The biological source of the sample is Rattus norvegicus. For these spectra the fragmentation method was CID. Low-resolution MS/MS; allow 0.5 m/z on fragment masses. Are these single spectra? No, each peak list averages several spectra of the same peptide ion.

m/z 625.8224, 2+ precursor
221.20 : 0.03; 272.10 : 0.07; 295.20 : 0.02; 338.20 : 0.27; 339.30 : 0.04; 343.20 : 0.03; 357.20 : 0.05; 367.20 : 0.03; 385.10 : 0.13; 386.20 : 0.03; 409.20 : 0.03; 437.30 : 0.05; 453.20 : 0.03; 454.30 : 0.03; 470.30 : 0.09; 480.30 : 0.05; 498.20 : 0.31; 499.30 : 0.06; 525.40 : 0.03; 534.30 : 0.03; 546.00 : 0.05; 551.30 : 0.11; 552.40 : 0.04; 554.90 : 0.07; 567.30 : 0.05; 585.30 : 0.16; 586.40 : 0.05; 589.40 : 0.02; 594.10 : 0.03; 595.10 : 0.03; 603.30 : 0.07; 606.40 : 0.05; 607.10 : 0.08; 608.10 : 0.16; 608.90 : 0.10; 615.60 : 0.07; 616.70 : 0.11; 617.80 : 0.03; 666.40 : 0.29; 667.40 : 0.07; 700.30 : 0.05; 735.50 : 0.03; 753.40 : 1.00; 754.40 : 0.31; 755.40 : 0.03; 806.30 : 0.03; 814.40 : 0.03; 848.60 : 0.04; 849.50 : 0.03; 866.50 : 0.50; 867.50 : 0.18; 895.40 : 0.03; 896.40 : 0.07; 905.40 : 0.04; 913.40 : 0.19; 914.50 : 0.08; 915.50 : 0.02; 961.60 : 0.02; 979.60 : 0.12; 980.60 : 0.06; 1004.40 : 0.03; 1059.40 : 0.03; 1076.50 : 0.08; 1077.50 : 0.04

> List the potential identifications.
AAEILSDNVYR (prob. 0.99)

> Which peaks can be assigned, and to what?
y6 753.40
y7 866.50
y6 13C 754.40
b5 498.20
y5 666.40
y2 338.20
b9 913.40
y7 13C 867.50
b6 585.30
b4 385.10
y8 979.60
y4 551.30
precursor-H2O^2 616.70
a5 470.30
b10 1076.50
b9 13C 914.50
b9-NH3 896.40
y5 13C 667.40
b3 272.10
b5 13C 499.30
y8 13C 980.60
b7 700.30
b6-H2O 567.30
b5-H2O 480.30
y3 437.30
a4 357.20
b6 13C 586.40
b10 13C 1077.50
y4 13C 552.40
b10-NH3 1059.40
y4-NH3 534.30
b4-H2O 367.20
b8 814.40
b9-H2O 895.40
b4 13C 386.20
y8-H2O 961.60